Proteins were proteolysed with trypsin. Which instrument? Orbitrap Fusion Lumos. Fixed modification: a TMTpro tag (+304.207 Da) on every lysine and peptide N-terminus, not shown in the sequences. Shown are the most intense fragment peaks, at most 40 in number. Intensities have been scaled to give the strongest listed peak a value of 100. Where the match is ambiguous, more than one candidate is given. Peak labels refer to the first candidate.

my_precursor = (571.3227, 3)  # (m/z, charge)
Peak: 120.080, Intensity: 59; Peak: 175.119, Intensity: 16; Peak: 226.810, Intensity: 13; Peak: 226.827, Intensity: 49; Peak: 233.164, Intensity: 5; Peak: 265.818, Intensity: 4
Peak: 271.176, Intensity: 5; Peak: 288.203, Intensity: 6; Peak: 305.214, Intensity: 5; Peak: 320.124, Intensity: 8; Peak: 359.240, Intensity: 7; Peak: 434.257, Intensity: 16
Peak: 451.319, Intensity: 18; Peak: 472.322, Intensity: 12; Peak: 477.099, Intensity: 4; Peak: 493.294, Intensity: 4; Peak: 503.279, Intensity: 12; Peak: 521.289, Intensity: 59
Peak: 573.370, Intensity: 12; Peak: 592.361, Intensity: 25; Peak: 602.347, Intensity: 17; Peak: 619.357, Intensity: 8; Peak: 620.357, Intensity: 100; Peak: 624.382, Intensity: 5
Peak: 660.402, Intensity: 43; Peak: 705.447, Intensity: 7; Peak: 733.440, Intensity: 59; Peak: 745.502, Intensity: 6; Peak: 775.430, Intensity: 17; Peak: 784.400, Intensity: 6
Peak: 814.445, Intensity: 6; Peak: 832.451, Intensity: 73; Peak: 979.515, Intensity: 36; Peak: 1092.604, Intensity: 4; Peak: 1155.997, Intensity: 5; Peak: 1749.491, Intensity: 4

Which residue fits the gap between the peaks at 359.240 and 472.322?
Gap of 113.082 observed, consistent with residue mass 113.084 for leucine or isoleucine (L/I).

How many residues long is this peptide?
Residue count: 13.

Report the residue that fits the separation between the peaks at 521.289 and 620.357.
It works out to 99.068, which fits valine (V) (residue mass 99.068).

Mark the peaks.
y(1)+ 175.119
y(2)+ 288.203
y(3)+ 359.240
y(4)+ 472.322
y(5)+ 573.370
y(6)+ 660.402
y(7)+ 775.430
y(8)+ 832.451
y(9)+ 979.515
y(10)+ 1092.604
b(1)+ 434.257
b(2)+ 521.289
b(3)+ 620.357
b(4)+ 733.440
y(2)-NH3+ 271.176
y(8)-H2O+ 814.445
b(2)-H2O+ 503.279
b(3)-H2O+ 602.347
a(2)+ 493.294
a(3)+ 592.361
a(4)+ 705.447
internal FGD 320.124
immonium F 120.080
whole tag 305.214

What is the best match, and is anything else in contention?
ESVLFGDSTLALR
Assignment confidence: 99%
Other possibilities: none close